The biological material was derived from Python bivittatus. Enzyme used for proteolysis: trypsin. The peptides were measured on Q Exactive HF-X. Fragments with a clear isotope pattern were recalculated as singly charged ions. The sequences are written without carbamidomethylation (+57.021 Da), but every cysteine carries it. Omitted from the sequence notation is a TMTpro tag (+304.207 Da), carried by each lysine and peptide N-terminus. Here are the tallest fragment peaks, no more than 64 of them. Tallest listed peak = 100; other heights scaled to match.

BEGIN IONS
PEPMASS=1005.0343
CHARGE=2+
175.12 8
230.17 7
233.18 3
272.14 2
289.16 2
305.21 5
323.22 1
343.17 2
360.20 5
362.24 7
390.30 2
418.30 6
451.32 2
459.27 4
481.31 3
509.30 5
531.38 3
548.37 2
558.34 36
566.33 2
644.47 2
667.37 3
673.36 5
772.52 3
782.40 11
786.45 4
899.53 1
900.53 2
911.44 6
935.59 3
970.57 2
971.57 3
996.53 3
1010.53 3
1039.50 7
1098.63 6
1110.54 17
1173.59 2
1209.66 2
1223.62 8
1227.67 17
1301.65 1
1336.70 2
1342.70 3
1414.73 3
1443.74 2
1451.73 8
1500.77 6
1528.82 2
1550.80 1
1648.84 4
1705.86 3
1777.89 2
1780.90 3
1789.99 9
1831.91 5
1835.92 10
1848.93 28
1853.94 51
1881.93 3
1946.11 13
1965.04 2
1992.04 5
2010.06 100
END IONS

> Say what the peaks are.
175.12,y_1
289.16,y_2
360.20,y_3
459.27,y_4
558.34,y_5
673.36,y_6
786.45,y_7
899.53,y_8
970.57,y_9
1098.63,y_10
1227.67,y_11
1342.70,y_12
1443.74,y_13
1500.77,y_14
362.24,b_1
509.30,b_2
566.33,b_3
667.37,b_4
782.40,b_5
911.44,b_6
1039.50,b_7
1110.54,b_8
1223.62,b_9
1336.70,b_10
1451.73,b_11
1550.80,b_12
272.14,y_2-NH3
343.17,y_3-NH3
1209.66,y_11-H2O
481.31,a_2
305.21,tag ion

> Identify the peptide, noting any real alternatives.
- GFGTDEQAIIDVVANR - almost certain

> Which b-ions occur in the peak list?
b1, b2, b3, b4, b5, b6, b7, b8, b9, b10, b11 and b12.

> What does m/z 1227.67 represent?
m/z 1227.67 corresponds to y_11, i.e. the last 11 residues (EQAIIDVVANR), charge 1+.

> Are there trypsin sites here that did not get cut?
No, none.

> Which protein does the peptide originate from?
Annexin (ANXA7, A0A9F2REH5), residues 171 to 186.